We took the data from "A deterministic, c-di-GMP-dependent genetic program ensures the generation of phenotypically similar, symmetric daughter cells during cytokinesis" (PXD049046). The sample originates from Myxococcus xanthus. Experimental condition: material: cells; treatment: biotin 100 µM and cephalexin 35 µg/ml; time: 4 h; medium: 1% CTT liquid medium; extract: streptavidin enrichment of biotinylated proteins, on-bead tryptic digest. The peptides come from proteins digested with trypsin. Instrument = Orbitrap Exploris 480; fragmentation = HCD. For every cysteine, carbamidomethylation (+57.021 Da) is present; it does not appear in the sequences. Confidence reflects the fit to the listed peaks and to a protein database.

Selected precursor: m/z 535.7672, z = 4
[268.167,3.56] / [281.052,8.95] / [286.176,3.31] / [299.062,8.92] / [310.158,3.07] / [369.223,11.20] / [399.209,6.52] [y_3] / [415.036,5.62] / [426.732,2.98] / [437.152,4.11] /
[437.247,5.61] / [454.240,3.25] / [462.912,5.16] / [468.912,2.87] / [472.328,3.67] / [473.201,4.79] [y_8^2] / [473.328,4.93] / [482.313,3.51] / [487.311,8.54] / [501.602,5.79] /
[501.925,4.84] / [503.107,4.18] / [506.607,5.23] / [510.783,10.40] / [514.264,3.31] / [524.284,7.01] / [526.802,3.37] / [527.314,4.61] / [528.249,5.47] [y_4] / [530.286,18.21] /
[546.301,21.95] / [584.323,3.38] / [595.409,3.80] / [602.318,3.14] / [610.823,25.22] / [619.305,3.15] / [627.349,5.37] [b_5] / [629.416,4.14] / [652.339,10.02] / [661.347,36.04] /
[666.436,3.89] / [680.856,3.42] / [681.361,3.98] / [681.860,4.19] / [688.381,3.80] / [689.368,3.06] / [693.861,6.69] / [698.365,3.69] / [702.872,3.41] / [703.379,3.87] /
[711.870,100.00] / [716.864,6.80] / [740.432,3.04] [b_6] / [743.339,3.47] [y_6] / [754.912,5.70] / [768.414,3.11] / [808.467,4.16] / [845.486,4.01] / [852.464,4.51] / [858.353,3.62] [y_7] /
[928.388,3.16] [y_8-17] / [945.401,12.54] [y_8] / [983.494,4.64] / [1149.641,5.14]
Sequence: LDELRLPQMVSDNTESHR
Reliability: very likely, 90%
Modified residues: none
Chemical formula: C88H146N28O32S
Monoisotopic mass: 2139.0379 Da
Backbone bonds with an ion: 7 of 17
Protein's organism: Myxococcus xanthus
Precursor neutral mass: 2139.040 Da